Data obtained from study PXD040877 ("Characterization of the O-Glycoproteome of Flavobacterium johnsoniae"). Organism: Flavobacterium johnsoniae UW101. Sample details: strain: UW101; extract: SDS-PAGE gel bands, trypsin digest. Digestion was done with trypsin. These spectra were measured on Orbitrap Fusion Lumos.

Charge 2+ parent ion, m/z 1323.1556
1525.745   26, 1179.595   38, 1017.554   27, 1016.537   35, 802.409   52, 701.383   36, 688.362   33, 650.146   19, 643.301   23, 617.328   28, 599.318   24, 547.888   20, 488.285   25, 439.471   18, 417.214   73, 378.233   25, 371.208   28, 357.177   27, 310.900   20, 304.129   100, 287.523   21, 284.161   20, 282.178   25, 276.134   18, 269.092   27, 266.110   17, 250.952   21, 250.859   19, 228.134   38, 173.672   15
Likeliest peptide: TW[+15.9949]ILSIENFSSTAYTLNAENINK (0.40)
Measured neutral mass: 2644.297 Da
Ion assignments: 228.134: internal LN, 276.134: a2, 304.129: b2, 357.177: internal IEN, 417.214: b3, 488.285: y4, 599.318: b5-18, 617.328: b5, 688.362: y6, 802.409: y7, 1016.537: y9, 1179.595: y10, 1525.745: y14